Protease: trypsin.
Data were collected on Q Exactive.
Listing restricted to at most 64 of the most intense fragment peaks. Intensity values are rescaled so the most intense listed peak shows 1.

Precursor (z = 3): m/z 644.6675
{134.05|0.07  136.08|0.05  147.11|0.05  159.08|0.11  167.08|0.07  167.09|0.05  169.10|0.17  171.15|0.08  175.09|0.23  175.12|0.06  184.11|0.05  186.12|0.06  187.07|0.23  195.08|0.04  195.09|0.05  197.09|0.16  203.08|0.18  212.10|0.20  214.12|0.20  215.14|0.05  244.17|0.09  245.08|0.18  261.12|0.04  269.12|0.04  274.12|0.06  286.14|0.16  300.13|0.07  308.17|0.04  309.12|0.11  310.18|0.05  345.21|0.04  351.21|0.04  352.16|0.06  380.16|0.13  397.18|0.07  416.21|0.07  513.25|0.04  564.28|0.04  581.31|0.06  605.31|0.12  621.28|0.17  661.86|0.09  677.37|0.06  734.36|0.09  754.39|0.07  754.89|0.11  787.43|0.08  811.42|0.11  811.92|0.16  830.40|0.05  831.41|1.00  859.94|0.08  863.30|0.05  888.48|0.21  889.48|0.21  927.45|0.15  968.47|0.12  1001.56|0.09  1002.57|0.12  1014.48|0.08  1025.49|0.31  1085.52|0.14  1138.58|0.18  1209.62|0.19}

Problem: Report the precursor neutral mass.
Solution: 1930.981 Da. Working: subtract the proton mass 1.00728 from the m/z, then multiply by 3.

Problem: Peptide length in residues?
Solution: A total of 20 residues.

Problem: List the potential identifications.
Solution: VNPNGGAIALGHPLGC[Carbamidomethyl]TGAR
Conf.: 0.99
Alternatives: none close

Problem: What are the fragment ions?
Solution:
159.08	int(TG)
167.09	int(GH-CO)
175.12	y1
184.11	int(NP-CO)
186.12	a2
195.09	int(GH)
197.09	b2-NH3
212.10	int(NP)
214.12	b2
269.12	int(PNG)
300.13	int(NGGA)
308.17	int(LGH)
397.18	int(PNGGA)
416.21	y8++
513.25	y10++
605.31	y12++
621.28	y6
661.86	y13++
734.36	y7
754.39	y16++
754.89	y16++ iso1
811.42	y17++
811.92	y17++ iso1
831.41	y8
859.94	y18++
968.47	y9
1025.49	y10
1138.58	y11
1209.62	y12
Looks chimeric with: DAVITSNGALTPK, charge 2, m/z 643.85; its peaks: y1 147.11, b2 187.07, y2 244.17, b3 286.14, y3 345.21, y8 787.43, y9 888.48, y10 1001.56